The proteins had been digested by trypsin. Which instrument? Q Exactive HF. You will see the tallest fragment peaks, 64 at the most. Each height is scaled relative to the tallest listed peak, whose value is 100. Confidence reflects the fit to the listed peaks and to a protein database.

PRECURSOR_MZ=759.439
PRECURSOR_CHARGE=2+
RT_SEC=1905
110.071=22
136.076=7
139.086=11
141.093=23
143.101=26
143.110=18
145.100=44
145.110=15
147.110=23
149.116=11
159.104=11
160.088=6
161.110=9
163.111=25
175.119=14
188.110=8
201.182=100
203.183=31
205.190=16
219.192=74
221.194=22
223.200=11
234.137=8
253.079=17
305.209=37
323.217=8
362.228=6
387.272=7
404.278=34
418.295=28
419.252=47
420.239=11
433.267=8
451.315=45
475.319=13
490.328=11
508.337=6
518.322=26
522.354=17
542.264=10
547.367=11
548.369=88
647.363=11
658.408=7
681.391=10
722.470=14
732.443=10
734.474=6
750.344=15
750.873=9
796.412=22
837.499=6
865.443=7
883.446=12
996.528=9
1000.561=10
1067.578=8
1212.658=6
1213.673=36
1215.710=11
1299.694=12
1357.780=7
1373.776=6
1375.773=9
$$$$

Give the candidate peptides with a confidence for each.
[iTRAQ8plex]-NVYDSIAK[iTRAQ8plex], confident

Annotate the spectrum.
136.08 → imm(Y)
419.25 → b(1)
451.32 → y(1)
490.33 → a(2)
518.32 → b(2)
522.35 → y(2)
681.39 → b(3)
722.47 → y(4)
796.41 → b(4)
837.50 → y(5)
865.44 → b(5)-H2O
883.45 → b(5)
996.53 → b(6)
1000.56 → y(6)
1067.58 → b(7)

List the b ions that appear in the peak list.
b1, b2, b3, b4, b5, b6 and b7.

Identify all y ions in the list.
y1, y2, y4, y5 and y6.

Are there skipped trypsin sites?
No.

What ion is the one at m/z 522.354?
m/z: 522.354 | Ion: y(2) | Description: the last 2 residues (AK), charge 1+